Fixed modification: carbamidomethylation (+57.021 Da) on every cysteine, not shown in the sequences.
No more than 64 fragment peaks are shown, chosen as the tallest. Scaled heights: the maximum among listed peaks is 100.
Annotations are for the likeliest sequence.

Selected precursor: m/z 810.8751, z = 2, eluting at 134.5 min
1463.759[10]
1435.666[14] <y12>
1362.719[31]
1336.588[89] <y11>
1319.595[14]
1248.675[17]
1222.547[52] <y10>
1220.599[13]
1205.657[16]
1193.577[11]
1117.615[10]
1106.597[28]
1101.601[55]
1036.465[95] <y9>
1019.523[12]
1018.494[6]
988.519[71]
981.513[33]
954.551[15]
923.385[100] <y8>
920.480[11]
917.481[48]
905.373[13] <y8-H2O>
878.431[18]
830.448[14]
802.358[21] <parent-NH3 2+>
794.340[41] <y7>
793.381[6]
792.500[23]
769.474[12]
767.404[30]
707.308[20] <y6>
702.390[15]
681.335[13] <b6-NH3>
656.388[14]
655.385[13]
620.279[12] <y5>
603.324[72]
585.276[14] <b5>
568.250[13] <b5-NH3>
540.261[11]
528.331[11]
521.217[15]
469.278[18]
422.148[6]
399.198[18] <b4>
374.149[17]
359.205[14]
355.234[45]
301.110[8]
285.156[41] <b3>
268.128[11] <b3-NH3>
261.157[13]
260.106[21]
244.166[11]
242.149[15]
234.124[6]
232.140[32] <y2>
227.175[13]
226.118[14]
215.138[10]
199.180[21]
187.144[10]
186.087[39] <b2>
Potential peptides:
  NAVNWIESSSWDGR - firm, 99%
Formula: C70H101N21O24
Intensity explained: 41%
Bond coverage: 9 of 13

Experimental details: Species sampled: Homo sapiens. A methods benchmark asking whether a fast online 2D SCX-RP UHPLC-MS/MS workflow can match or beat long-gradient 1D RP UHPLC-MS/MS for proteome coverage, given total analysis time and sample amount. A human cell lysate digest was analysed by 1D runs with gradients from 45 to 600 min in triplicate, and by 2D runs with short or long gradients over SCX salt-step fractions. The sample: material: cell lysate tryptic digest; method: 1D RP UHPLC-MS/MS, 240 min gradient. Fragmentation mode: HCD.